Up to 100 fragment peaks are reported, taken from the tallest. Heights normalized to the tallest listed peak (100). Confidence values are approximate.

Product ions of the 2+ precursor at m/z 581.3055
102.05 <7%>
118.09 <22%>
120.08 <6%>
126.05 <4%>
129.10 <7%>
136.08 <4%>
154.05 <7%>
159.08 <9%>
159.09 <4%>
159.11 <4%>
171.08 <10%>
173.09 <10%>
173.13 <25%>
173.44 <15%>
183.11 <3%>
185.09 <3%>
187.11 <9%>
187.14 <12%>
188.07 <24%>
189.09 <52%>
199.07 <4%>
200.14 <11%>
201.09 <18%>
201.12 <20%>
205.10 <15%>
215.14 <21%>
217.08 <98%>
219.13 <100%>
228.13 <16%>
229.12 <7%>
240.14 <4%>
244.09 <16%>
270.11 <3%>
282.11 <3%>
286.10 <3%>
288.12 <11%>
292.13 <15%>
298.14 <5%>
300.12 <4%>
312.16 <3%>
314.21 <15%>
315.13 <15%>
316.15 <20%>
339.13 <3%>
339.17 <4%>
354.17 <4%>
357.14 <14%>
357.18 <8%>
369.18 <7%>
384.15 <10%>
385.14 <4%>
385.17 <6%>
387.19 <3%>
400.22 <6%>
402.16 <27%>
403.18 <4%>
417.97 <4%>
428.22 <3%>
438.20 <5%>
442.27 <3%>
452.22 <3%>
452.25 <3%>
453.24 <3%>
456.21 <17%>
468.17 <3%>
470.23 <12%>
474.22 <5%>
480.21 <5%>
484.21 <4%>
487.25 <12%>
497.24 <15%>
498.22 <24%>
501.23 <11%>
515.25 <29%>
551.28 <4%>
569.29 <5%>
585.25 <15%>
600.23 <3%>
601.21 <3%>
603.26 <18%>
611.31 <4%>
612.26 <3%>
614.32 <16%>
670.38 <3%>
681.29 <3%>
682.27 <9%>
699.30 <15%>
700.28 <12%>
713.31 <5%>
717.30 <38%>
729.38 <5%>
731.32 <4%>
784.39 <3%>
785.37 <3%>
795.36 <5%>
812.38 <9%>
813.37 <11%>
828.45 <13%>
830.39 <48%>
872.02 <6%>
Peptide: SEVSAENILTV
Assignment confidence: confident, 99%
Modified residues: none
Elemental formula: C49H84N12O20
Error: +3.4 ppm
Explained intensity: 65%
Bonds covered: 9 of 10
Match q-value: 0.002
Protein: WASH complex subunit 3 (WASHC3, Q9Y3C0)
Residues: 120-130
Observed mass: 1160.596 Da
Residues whose order the peaks leave open: S1-E2
Annotation:
118.09 y(1)
219.13 y(2)
217.08 b(2)
316.15 b(3)
403.18 b(4)
474.22 b(5)
603.26 b(6)
717.30 b(7)
830.39 b(8)
201.12 y(2)-H2O
314.21 y(3)-H2O
670.38 y(6)-H2O
828.45 y(8)-H2O
199.07 b(2)-H2O
298.14 b(3)-H2O
385.17 b(4)-H2O
456.21 b(5)-H2O
585.25 b(6)-H2O
699.30 b(7)-H2O
700.28 b(7)-NH3
812.38 b(8)-H2O
813.37 b(8)-NH3
189.09 a(2)
159.08 int(SA)
159.11 int(VS-CO)
173.09 int(AE-CO)
187.11 int(VS)
187.14 int(LT-CO)
200.14 int(NI-CO)
201.09 int(AE)
215.14 int(LT)
228.13 int(NI)
229.12 int(EV)
244.09 int(EN)
270.11 int(SAE-H2O)
288.12 int(SAE)
315.13 int(AEN)
339.17 int(ENI-H2O)
357.18 int(ENI)
387.19 int(EVSA)
402.16 int(SAEN)
428.22 int(AENI)
442.27 int(NILT)
102.05 imm. E

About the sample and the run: Material from Homo sapiens was analysed. Cryomilled cells lysed in IGEPAL buffer; HLA-I complexes captured with W6/32 antibody, eluted with 10% acetic acid, RP-HPLC fractionated into 48 fractions concatenated to 10; nanoLC C18 Orbitrap Fusion DDA, HCD, no enzyme. Sample preparation did not include digestion with a protease. MS instrument: Orbitrap Fusion.